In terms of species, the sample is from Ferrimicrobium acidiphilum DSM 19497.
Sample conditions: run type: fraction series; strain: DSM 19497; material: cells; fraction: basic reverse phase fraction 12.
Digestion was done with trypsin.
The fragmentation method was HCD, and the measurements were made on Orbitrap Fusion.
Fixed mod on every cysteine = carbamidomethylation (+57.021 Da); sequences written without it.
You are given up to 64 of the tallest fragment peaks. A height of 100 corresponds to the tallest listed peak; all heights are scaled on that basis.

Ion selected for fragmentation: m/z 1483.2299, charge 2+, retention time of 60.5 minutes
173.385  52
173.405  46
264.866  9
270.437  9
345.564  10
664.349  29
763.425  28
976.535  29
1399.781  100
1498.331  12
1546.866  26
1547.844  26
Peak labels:
mz,ion
664.349,y6
763.425,y7
976.535,y9
1399.781,y13
1546.866,y14
Rank 1: ALEGVVM(ox)ELDDCAFPNLVNVVTTSDLK
Reliability: low
Measured neutral mass: 2964.445 Da